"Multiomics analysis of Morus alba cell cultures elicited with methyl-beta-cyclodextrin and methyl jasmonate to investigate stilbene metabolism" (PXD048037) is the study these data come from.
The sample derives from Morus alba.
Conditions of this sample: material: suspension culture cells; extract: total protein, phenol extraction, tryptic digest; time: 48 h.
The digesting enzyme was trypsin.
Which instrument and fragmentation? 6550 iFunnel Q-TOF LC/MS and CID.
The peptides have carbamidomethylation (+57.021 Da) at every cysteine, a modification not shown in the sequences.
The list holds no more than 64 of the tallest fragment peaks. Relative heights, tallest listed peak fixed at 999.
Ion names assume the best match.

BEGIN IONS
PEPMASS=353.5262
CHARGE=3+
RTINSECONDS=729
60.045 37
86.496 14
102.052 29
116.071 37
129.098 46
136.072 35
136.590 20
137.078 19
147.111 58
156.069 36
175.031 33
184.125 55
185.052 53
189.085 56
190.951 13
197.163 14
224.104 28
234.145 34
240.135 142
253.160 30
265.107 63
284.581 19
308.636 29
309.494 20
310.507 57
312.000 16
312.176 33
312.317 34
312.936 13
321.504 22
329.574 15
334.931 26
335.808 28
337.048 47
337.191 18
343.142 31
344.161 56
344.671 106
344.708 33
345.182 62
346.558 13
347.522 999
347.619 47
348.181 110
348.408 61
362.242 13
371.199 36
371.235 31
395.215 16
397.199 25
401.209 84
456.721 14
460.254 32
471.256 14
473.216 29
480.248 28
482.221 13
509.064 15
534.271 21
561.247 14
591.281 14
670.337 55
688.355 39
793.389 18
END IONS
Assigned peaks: 60.045 [imm. S], 136.072 [imm. Y], 147.111 [y1], 234.145 [y2], 240.135 [b2-H2O], 310.507 [y8(3+)], 344.671 [y6(2+)], 347.522 [parent-H2O(3+)], 371.199 [y3], 371.235 [b3], 401.209 [y7(2+)], 456.721 [b8(2+)], 534.271 [y4], 591.281 [y5], 670.337 [y6-H2O], 688.355 [b6]
Possible sequences:
1. EKLPGYHSK, 0.99
Calculated mass: 1057.5556 Da
Explained intensity: 54%
Bonds covered: 8 of 8
From protein: Dehydrin ERD10 (L484_011671, W9RF95)
Order taken from the database: none